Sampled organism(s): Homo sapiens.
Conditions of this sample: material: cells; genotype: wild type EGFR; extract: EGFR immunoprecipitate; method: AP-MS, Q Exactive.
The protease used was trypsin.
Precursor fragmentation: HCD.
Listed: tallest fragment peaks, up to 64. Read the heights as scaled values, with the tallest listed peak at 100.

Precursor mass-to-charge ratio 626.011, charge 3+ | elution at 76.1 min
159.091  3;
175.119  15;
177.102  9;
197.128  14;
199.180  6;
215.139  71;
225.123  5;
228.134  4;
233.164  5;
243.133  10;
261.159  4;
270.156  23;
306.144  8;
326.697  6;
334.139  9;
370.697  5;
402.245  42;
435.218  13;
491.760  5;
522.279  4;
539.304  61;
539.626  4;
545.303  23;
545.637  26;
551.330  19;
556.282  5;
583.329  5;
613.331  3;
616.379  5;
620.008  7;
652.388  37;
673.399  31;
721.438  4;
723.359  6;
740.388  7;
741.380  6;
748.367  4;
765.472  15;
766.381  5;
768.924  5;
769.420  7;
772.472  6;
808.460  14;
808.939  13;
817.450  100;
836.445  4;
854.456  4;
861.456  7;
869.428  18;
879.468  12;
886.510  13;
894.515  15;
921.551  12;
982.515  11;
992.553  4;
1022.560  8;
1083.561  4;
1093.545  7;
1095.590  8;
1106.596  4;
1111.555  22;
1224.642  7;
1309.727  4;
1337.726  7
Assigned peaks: y1 at 175.119 | a2 at 215.139 | b2-H2O at 225.123 | int(NL) at 228.134 | b2 at 243.133 | y5²⁺ at 270.156 | y6²⁺ at 326.697 | y4 at 402.245 | b8²⁺ at 491.760 | y5-NH3 at 522.279 | y5 at 539.304 | y14³⁺ at 545.303 | y14³⁺ iso1 at 545.637 | b9²⁺ at 556.282 | parent-H2O³⁺ at 620.008 | y6 at 652.388 | b6-H2O at 723.359 | int(PMRNLQ) at 740.388 | y7 at 765.472 | y13²⁺ at 768.924 | y13²⁺ iso1 at 769.420 | y14-NH3²⁺ at 808.939 | y14²⁺ at 817.450 | b7-H2O at 836.445 | b7 at 854.456 | y8 at 894.515 | b8 at 982.515 | a9 at 1083.561 | b9-H2O at 1093.545 | b9 at 1111.555 | b10 at 1224.642 | a11 at 1309.727 | b11 at 1337.726
Match: ELPMRNLQEILHGAVR (confidence 99%)
Modified residues: none
Formula: C81H138N26O23S
Theoretical neutral mass: 1875.0149 Da
Explained intensity: 69%
Backbone bonds with an ion: 9 of 15
Source protein: Epidermal growth factor receptor (EGFR, P00533)
Position in protein: 134-149
Organism: Homo sapiens
Measured neutral mass: 1875.011 Da
Stretches of unproven order: E1-L2, M4-L7, G13-V15